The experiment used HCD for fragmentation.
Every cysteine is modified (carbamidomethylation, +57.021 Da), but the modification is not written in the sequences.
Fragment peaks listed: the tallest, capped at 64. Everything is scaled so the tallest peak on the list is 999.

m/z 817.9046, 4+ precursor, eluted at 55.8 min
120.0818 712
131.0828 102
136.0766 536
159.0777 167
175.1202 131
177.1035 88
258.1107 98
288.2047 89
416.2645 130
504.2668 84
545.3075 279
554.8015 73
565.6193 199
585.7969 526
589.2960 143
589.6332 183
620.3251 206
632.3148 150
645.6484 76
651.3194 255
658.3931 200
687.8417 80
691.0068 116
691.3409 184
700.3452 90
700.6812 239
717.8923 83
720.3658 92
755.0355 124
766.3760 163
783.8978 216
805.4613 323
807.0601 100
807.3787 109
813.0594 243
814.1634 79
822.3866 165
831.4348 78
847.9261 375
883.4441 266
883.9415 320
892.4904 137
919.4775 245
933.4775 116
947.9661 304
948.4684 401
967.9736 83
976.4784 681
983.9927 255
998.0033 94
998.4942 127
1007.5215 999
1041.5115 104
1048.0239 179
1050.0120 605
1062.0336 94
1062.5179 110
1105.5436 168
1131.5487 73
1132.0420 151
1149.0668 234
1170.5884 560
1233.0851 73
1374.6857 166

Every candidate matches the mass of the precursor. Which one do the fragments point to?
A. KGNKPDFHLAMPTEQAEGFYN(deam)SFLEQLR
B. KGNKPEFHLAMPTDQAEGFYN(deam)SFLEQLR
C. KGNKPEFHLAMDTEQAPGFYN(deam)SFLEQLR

A - KGNKPDFHLAMPTEQAEGFYN(deam)SFLEQLR. A count of matched b and y ions gives 27 for A, 25 for B and 20 for C.

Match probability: 99%
Identified fragments: 175.1202 (y1+ +R) | 288.2047 (y2+ +L) | 416.2645 (y3+ +Q) | 545.3075 (y4+ +E) | 658.3931 (y5+ +L) | 805.4613 (y6+ +F) | 892.4904 (y7+ +S) | 1007.5215 (y8+ +N(deam)) | 504.2668 (y8++) | 1170.5884 (y9+ +Y) | 585.7969 (y9++) | 1374.6857 (y11+ +GF) | 687.8417 (y11++) | 554.8015 (b10++) | 620.3251 (b11++ +M) | 783.8978 (b14++ +PTE) | 847.9261 (b15++ +Q) | 565.6193 (b15+++) | 883.4441 (b16++ +A) | 589.2960 (b16+++) | 947.9661 (b17++ +E) | 632.3148 (b17+++) | 976.4784 (b18++ +G) | 651.3194 (b18+++) | 1050.0120 (b19++ +F) | 700.3452 (b19+++) | 1131.5487 (b20++ +Y) | 1233.0851 (y21-NH3++) | 258.1107 (internal-EQ) | 120.0818 (immonium F) | 136.0766 (immonium Y) | 589.6332 (b16+++ M+1) | 883.9415 (b16++ M+1) | 948.4684 (b17++ M+1) | 1132.0420 (b20++ M+1)